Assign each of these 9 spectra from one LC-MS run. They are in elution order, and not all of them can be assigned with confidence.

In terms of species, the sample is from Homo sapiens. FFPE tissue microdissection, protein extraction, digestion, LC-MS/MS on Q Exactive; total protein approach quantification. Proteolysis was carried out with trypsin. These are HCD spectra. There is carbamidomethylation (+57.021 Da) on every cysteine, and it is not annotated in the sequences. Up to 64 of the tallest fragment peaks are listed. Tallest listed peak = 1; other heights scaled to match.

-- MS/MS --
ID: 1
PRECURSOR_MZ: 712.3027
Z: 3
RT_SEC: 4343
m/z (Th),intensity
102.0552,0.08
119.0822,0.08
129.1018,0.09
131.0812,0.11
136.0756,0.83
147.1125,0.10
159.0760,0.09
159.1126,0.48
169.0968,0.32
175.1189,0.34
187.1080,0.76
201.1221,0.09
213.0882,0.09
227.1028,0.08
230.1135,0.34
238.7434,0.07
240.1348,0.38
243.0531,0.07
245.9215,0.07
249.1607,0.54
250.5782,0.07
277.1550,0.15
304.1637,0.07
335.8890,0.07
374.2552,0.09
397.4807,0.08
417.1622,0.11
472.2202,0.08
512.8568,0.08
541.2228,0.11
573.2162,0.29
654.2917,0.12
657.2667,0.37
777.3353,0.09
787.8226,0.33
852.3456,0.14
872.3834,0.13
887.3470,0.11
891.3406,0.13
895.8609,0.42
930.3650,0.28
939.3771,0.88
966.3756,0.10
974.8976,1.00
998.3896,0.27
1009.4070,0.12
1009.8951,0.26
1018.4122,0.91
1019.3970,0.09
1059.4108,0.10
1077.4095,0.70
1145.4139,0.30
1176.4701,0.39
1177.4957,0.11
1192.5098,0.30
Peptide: VSASSENFHVGENDEN[+0.9840]QDR
ID confidence: 40%
Also possible: VSASSENFHVGENDENQ[+0.9840]DR 30%; VSASSENFHVGEN[+0.9840]DENQDR 30%
Too few site-determining ions to place the modification firmly.
Explained peaks for the leading candidate: 974.8976 y17++; 1018.4122 y18++; 939.3771 y16++; 187.1080 b2; 1077.4095 y9; 159.1126 a2; 895.8609 y15++; 1176.4701 y10; 240.1348 b3-H2O; 657.2667 y11++; 175.1189 y1; 787.8226 y13++; 169.0968 b2-H2O; 930.3650 y16-H2O++; 1009.8951 y18-NH3++; 852.3456 y14++; 891.3406 y7; 1009.4070 y18-H2O++; 887.3470 y15-NH3++; 131.0812 internal-SA-CO; 966.3756 y17-NH3++; 159.0760 internal-SA; 102.0552 immonium E

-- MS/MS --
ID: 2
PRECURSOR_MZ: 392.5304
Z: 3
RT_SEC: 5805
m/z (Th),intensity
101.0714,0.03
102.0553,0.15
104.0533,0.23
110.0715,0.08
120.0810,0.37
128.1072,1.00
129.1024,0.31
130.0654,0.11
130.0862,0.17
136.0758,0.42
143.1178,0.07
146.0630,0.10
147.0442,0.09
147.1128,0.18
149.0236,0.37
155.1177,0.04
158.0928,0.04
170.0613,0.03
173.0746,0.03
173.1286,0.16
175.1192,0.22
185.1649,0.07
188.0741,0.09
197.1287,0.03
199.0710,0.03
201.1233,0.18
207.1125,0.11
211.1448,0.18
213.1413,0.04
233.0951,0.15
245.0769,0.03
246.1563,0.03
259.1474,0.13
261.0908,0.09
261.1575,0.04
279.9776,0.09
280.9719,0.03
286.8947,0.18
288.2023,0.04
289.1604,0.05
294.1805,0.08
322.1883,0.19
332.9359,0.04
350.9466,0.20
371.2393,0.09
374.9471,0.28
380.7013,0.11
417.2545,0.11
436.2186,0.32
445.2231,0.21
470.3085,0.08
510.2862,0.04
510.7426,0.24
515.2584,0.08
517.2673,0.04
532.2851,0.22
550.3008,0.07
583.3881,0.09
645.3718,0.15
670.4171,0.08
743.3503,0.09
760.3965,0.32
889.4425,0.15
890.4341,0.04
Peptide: [+42.0106]-LMEDLDRNK
ID confidence: 99%
Order not fixed by the main ion series: none
Explained peaks: 128.1072 a1; 760.3965 y6; 436.2186 y7-H2O++; 129.1024 y1-H2O; 510.7426 y8++; 104.0533 immonium M; 532.2851 y4; 445.2231 y7++; 147.1128 y1; 130.0862 y1-NH3; 233.0951 internal-ME-CO; 645.3718 y5; 102.0553 immonium E; 889.4425 y7; 259.1474 a2; 417.2545 y3; 380.7013 y6++; 261.0908 internal-ME; 515.2584 y4-NH3; 261.1575 y2; 245.0769 internal-ED

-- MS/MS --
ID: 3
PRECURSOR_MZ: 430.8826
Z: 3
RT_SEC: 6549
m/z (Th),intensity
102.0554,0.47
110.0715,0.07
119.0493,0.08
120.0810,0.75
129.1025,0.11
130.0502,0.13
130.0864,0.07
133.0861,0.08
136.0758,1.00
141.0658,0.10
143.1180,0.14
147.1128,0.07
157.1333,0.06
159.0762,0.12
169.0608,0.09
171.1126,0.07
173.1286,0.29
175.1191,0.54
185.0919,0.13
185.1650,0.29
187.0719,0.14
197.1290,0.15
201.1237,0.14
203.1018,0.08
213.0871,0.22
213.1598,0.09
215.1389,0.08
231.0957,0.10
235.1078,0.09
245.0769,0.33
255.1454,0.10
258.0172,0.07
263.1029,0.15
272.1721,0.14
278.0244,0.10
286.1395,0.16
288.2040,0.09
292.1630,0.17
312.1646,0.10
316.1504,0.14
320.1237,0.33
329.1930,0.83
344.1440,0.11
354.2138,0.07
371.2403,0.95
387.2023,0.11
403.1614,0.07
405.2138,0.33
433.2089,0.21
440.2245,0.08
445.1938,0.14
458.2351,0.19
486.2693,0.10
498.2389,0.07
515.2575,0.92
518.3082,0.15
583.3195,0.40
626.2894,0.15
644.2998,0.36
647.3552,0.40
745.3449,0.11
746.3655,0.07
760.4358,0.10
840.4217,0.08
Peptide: FDGILTEGEGPR
ID confidence: 99%
Order not fixed by the main ion series: F1-D2
Explained peaks: 515.2575 y5; 329.1930 y3; 120.0810 immonium F; 175.1191 y1; 102.0554 immonium E; 644.2998 y6; 405.2138 a4; 320.1237 b3; 433.2089 b4; 458.2351 y4; 286.1395 internal-DGI; 263.1029 b2; 626.2894 y6-H2O; 272.1721 y2; 745.3449 y7; 312.1646 y3-NH3; 255.1454 y2-NH3; 235.1078 a2; 440.2245 y4-H2O; 840.4217 y8-H2O

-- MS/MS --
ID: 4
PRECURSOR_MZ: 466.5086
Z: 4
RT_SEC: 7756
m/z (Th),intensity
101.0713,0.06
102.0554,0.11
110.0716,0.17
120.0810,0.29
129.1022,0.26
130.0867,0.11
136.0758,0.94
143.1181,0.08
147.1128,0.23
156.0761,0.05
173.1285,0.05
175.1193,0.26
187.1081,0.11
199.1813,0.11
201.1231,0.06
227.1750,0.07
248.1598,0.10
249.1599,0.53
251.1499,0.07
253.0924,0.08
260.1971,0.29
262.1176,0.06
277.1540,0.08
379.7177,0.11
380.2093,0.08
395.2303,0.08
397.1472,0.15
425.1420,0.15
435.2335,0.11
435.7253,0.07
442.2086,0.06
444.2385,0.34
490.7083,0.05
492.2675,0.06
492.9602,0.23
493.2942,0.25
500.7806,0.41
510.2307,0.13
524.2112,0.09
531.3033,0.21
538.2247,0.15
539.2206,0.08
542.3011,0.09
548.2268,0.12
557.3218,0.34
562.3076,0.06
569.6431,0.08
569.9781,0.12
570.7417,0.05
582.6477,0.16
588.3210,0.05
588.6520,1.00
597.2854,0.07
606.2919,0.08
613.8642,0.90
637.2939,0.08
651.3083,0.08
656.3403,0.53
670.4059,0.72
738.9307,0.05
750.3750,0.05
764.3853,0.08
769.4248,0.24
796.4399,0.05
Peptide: VGDDHLLLLQ[+0.9840]GEQLRR
ID confidence: 55%
Also possible: VGDDHLLLLQGEQ[+0.9840]LRR 45%
Too few site-determining ions to place the modification firmly.
Explained peaks for the leading candidate: 588.6520 y15+++; 613.8642 y10++; 670.4059 y11++; 500.7806 y8++; 444.2385 y7++; 557.3218 y9++; 175.1193 y1; 129.1022 a2; 493.2942 y12+++ 13C; 492.9602 y12+++; 531.3033 y13+++; 110.0716 immonium H; 425.1420 internal-GDDH; 569.9781 y14+++ 13C; 102.0554 immonium E; 435.2335 y7-H2O++; 379.7177 y6++; 199.1813 internal-LL-CO; 524.2112 b5; 253.0924 internal-DH; 569.6431 y14+++; 637.2939 b6; 227.1750 internal-LL; 435.7253 y7-NH3++; 251.1499 internal-HL; 101.0713 immonium Q; 492.2675 y8-NH3++; 750.3750 b7; 738.9307 y12++

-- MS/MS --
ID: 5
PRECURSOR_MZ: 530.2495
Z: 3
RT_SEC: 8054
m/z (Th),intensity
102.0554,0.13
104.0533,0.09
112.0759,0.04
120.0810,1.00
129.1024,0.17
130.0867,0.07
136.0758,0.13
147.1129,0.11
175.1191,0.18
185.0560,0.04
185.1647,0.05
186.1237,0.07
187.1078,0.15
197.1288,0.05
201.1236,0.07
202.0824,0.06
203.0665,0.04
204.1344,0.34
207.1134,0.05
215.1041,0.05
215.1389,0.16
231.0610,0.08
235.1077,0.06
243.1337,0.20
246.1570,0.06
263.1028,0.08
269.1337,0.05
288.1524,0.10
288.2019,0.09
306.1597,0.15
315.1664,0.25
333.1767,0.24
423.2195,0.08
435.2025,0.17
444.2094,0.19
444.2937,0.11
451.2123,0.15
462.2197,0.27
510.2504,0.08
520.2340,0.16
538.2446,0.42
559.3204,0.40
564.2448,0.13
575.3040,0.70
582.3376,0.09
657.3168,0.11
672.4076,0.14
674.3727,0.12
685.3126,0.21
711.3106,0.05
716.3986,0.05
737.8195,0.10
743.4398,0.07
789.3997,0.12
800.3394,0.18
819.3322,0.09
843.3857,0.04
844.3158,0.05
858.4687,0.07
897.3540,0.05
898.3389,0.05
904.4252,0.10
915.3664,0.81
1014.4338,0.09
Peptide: RMYSFDDVLEEGK
ID confidence: 99%
Order not fixed by the main ion series: R1-M2
Explained peaks: 120.0810 immonium F; 915.3664 b7; 575.3040 y5; 538.2446 b4; 204.1344 y2; 462.2197 y4; 315.1664 y3-H2O; 333.1767 y3; 685.3126 b5; 243.1337 internal-LE; 444.2094 y4-H2O; 800.3394 b6; 129.1024 y1-H2O; 215.1389 internal-LE-CO; 520.2340 b4-H2O; 187.1078 y2-NH3; 451.2123 b3; 102.0554 immonium E; 136.0758 immonium Y; 674.3727 y6; 789.3997 y7; 147.1129 y1; 657.3168 a5; 904.4252 y8; 288.1524 b2; 104.0533 immonium M; 1014.4338 b8; 263.1028 internal-FD; 231.0610 internal-DD; 423.2195 a3; 510.2504 a4; 186.1237 y2-H2O; 130.0867 y1-NH3; 235.1077 internal-SF; 215.1041 internal-DV; 897.3540 b7-H2O; 207.1134 internal-SF-CO; 898.3389 b7-NH3; 203.0665 internal-DD-CO

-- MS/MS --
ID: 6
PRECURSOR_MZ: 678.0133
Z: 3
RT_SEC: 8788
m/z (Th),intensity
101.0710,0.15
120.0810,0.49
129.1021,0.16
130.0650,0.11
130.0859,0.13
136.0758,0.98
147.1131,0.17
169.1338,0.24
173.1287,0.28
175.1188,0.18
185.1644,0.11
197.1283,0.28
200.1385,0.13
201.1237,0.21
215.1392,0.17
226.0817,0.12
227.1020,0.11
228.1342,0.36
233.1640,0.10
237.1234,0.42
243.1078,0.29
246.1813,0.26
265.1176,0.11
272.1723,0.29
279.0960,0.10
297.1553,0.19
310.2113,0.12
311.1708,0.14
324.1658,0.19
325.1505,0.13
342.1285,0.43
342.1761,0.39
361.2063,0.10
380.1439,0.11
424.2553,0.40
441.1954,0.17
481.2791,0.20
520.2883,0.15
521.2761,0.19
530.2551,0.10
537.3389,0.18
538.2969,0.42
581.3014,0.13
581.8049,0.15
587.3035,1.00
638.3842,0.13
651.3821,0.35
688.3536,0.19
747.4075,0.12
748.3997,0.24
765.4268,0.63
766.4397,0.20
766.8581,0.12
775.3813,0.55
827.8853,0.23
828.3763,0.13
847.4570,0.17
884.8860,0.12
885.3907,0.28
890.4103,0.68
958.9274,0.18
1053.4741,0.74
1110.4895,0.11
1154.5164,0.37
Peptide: QNVPVINITYDSTPEDVK
ID confidence: 99%
Order not fixed by the main ion series: Q1-N2, P4-V5, P14-E15
Explained peaks: 587.3035 y5; 136.0758 immonium Y; 1053.4741 y9; 890.4103 y8; 765.4268 b7; 775.3813 y7; 342.1285 internal-PED; 538.2969 b5; 237.1234 internal-TY-CO; 424.2553 internal-PVIN; 342.1761 b3; 1154.5164 y10; 228.1342 internal-IN; 651.3821 b6; 243.1078 b2; 197.1283 internal-VP; 246.1813 y2; 748.3997 b7-NH3; 169.1338 internal-VP-CO; 324.1658 b3-H2O; 688.3536 y6; 521.2761 b5-NH3; 537.3389 internal-PVINI; 147.1131 y1; 215.1392 internal-IT; 441.1954 internal-PEDV; 129.1021 y1-H2O; 520.2883 b5-H2O; 101.0710 a1; 311.1708 internal-NVP; 638.3842 internal-PVINIT; 130.0859 y1-NH3; 200.1385 internal-IN-CO; 325.1505 b3-NH3; 226.0817 b2-NH3; 310.2113 internal-PVI; 747.4075 b7-H2O; 380.1439 internal-TYD; 265.1176 internal-TY; 227.1020 internal-PE; 279.0960 internal-YD; 361.2063 y3

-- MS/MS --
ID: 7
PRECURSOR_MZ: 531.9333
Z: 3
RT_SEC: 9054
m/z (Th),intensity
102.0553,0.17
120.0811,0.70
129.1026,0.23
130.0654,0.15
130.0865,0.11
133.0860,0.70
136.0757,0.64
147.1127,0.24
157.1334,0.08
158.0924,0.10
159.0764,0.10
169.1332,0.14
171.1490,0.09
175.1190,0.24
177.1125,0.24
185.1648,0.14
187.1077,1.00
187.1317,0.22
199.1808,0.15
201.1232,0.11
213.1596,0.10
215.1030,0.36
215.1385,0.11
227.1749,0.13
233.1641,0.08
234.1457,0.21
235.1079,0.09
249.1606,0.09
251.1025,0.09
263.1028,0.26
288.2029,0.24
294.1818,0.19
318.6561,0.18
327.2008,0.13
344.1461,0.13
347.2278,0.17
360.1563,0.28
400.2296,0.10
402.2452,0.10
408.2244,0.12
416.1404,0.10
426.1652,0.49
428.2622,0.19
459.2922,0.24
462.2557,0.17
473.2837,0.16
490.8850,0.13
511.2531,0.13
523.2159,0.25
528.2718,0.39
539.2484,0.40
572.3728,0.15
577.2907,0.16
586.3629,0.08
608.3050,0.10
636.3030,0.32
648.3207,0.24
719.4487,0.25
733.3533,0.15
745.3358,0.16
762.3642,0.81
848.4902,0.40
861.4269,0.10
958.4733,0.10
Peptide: FDYIPPVNADDLSK
ID confidence: 99%
Order not fixed by the main ion series: F1-D2
Explained peaks: 762.3642 y7; 120.0811 immonium F; 136.0757 immonium Y; 426.1652 b3; 539.2484 b4; 528.2718 y10++; 636.3030 b5; 263.1028 b2; 147.1127 y1; 648.3207 y6; 129.1026 y1-H2O; 234.1457 y2; 294.1818 internal-PPV; 347.2278 y3; 462.2557 y4; 577.2907 y5; 745.3358 y7-NH3; 733.3533 b6; 344.1461 internal-DDL; 511.2531 a4; 408.2244 internal-PPVN; 201.1232 internal-LS; 130.0865 y1-NH3; 608.3050 a5; 958.4733 y9; 416.1404 internal-NADD; 861.4269 y8; 235.1079 a2

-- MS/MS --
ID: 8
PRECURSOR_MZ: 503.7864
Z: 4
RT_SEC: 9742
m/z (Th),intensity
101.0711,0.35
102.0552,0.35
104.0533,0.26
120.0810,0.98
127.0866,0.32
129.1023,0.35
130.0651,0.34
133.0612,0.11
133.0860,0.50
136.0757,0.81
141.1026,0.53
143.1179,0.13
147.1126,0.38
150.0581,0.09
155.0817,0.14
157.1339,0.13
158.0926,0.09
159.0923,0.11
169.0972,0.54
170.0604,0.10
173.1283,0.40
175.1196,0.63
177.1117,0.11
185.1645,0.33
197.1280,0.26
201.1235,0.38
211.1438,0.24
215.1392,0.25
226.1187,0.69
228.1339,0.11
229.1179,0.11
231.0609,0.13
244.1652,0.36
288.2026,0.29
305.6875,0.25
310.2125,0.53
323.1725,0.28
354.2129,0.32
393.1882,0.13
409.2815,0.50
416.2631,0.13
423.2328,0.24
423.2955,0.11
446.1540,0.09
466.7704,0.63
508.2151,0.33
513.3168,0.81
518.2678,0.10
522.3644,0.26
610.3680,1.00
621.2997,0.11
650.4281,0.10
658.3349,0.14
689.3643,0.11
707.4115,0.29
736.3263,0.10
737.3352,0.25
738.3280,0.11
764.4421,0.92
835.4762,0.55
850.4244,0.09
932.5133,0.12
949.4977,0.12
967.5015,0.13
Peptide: VPIVIQDDSLPAGPPPQIR
ID confidence: 99%
Order not fixed by the main ion series: V1-P2, D7-S9
Explained peaks: 610.3680 y5; 764.4421 y7; 513.3168 y4; 226.1187 internal-PQ; 175.1196 y1; 466.7704 y9++; 835.4762 y8; 169.0972 internal-PA; 310.2125 b3; 141.1026 internal-PA-CO; 409.2815 b4; 173.1283 internal-SL-CO; 201.1235 internal-SL; 101.0711 immonium Q; 127.0866 internal-GP-CO; 354.2129 y6++; 707.4115 y6; 288.2026 y2; 323.1725 internal-PPQ; 522.3644 b5; 197.1280 b2; 305.6875 y5++; 211.1438 internal-PI; 155.0817 internal-GP; 416.2631 y3; 967.5015 b9; 231.0609 internal-DD; 949.4977 b9-H2O; 423.2955 internal-PIVI; 650.4281 b6; 446.1540 internal-QDDS; 158.0926 y1-NH3

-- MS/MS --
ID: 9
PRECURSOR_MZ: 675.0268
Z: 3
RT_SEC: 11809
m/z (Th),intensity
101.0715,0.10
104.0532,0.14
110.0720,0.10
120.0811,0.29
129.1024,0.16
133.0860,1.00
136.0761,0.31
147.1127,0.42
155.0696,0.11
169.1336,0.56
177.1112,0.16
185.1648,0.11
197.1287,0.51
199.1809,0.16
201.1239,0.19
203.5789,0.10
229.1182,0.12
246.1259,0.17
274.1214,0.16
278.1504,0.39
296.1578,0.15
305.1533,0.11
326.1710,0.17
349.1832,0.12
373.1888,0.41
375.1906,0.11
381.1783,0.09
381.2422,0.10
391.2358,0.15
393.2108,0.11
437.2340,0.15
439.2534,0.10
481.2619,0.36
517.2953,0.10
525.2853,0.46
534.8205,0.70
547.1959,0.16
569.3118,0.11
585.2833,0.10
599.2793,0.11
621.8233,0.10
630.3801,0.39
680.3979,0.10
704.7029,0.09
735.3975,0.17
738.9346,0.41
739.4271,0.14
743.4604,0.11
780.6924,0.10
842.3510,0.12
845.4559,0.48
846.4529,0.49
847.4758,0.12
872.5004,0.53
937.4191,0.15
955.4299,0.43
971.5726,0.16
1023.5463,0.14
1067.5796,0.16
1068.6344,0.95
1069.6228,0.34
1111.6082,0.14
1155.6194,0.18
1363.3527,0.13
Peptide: ESSDQPPTIPVEILQLEK
ID confidence: 99%
Order not fixed by the main ion series: E1-Q5, P6-T8, Q15-E17
Explained peaks: 1068.6344 y9; 534.8205 y9++; 872.5004 y7; 955.4299 b9; 147.1127 y1; 738.9346 y13++; 630.3801 y5; 278.1504 internal-PPT-H2O; 326.1710 internal-PVE; 547.1959 b5; 971.5726 y8; 129.1024 y1-H2O; 296.1578 internal-PPT; 937.4191 b9-H2O; 842.3510 b8; 743.4604 y6; 680.3979 internal-PVEILQ; 517.2953 y4; 439.2534 internal-IPVE; 101.0715 immonium Q